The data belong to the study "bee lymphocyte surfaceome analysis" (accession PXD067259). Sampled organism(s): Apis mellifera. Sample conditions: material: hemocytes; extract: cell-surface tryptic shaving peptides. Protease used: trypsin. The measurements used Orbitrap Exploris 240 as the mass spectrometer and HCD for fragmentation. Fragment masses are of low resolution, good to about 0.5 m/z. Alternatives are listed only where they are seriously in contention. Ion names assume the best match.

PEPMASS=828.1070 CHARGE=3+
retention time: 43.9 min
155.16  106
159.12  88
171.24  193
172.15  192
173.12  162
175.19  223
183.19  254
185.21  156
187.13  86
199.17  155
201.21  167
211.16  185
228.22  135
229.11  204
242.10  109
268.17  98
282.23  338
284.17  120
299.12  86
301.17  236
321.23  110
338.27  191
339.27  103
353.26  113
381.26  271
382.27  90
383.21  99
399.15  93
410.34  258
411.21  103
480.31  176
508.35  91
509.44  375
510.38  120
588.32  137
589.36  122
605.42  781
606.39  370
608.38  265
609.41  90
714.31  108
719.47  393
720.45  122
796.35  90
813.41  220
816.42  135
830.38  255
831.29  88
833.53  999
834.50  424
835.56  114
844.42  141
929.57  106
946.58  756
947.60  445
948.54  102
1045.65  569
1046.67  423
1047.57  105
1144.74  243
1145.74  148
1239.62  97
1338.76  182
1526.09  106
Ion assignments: 175.19 = y1 +R | 338.27 = y2 +Y | 508.35 = y4 +GI | 605.42 = y5 +P | 719.47 = y6 +N | 833.53 = y7 +N | 946.58 = y8 +L | 1045.65 = y9 +V | 1144.74 = y10 +V | 301.17 = b3 +NGE | 830.38 = b8 | 1239.62 = b12 | 1338.76 = b13 +V | 321.23 = y2-NH3 | 929.57 = y8-NH3 | 155.16 = b2-NH3 | 284.17 = b3-NH3 | 399.15 = b4-NH3 | 813.41 = b8-NH3 | 714.31 = b7-NH3 or y13++ | 816.42 = y7-NH3 or b16-H2O++ | 606.39 = y5 13C | 720.45 = y6 13C | 831.29 = b8 13C | 834.50 = y7 13C | 947.60 = y8 13C | 1046.67 = y9 13C | 1145.74 = y10 13C
Peptide: NGEDSNNVKPLAVVVLNNPGIYR, 99%
Monoisotopic mass: 2481.2976 Da; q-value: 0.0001; Source protein: Translocon-associated protein subunit delta (LOC552227, A0A7M7RBD1); Residues: 122-144; Precursor neutral mass: 2481.299 Da